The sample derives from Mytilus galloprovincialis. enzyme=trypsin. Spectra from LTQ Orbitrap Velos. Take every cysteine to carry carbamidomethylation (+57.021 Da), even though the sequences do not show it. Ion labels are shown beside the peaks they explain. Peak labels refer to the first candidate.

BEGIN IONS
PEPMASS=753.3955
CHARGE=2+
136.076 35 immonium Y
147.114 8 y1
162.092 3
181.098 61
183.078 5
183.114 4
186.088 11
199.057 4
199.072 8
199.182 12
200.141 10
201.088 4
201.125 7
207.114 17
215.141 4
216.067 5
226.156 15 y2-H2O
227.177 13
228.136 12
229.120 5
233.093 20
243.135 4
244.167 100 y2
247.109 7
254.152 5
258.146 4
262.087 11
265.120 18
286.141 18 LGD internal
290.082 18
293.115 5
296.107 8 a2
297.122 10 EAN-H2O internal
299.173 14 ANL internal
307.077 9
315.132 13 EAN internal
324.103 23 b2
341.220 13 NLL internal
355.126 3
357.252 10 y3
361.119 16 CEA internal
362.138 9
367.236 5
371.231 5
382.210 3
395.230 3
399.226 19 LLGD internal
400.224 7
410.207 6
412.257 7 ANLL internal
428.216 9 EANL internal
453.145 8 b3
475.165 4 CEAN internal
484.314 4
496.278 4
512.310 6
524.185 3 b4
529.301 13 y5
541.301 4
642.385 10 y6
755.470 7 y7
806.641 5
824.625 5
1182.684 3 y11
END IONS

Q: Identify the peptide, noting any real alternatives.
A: YCEANLLLGDIPK
Reliability: firm, 99%